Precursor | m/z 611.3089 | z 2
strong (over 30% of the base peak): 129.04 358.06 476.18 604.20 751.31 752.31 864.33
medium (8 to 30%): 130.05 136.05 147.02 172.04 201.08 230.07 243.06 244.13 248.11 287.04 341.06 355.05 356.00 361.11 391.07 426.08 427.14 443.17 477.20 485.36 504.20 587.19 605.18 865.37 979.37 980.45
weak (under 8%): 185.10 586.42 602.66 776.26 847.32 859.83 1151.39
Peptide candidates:
1. AGNDLFQDITK (prob. 0.99)
PTMs: none | Calculated mass: 1220.6037 Da | Precursor error: -0.4 ppm | Intensity explained: 67% | Backbone bonds with an ion: 8 of 10 | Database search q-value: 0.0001
Ion assignments:
* 129.04 = b2 or y1-H2O
* 147.02 = y1
* 230.07 = y2-H2O
* 243.06 = b3
* 248.11 = y2
* 341.06 = b4-NH3
* 358.06 = b4
* 361.11 = y3
* 443.17 = a5
* 476.18 = y4
* 477.20 = y4 isotope
* 586.42 = y5-H2O
* 587.19 = y5-NH3
* 604.20 = y5
* 751.31 = y6
* 752.31 = y6 isotope
* 847.32 = y7-NH3
* 864.33 = y7
* 865.37 = y7 isotope
* 979.37 = y8

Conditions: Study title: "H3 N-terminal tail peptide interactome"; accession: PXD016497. Biological source: Xenopus laevis. Sample conditions: material: egg extract; extract: biotinylated H3.3 N-terminal tail peptide pull-down, streptavidin beads. The peptides come from proteins digested with trypsin. Mass spectrometer: Orbitrap Fusion. Fragmentation method: HCD. Fragments were measured at unit resolution, so match them within 0.5 m/z.